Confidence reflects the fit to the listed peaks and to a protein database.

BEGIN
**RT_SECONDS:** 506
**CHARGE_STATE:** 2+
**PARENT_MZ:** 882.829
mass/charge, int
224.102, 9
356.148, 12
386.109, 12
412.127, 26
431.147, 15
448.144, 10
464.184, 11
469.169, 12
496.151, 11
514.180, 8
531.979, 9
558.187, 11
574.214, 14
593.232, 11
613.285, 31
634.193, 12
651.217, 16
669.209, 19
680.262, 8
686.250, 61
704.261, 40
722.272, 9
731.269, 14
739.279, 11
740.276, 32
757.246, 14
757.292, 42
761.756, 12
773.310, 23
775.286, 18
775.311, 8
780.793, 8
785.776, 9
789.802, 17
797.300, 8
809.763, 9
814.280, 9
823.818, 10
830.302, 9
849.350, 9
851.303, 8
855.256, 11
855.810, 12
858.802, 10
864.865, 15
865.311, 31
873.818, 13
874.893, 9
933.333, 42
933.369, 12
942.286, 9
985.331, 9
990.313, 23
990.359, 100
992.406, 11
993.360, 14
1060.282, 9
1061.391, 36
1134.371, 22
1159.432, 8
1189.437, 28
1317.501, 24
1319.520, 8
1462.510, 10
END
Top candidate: (+57.02)-ETC(+57.02)QQAGC(+57.02)C(+57.02)YDSTK (confidence 75%) / E(+57.02)TC(+57.02)QQAGC(+57.02)C(+57.02)YDSTK (confidence 15%)
Protein: Zona pellucida sperm-binding protein 1 (Zp1, Q62005); Protein positions: 245-258; Observed mass: 1763.643 Da
Fragment assignments under the best match:
m/z 613.285: y5
m/z 773.310: y6
m/z 933.333: y7
m/z 990.359: y8
m/z 1061.391: y9
m/z 1189.437: y10
m/z 1317.501: y11
m/z 739.279: y12++
m/z 789.802: y13++
m/z 448.144: b3
m/z 704.261: b5
m/z 775.311: b6
m/z 780.793: y13-H2O++
m/z 558.187: b4-H2O
m/z 686.250: b5-H2O
m/z 757.292: b6-H2O
m/z 1134.371: b9-H2O
m/z 873.818: precursor-H2O++

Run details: The material is from Mus musculus. The sample: material: zona pellucida from MII oocytes. Enzyme: trypsin.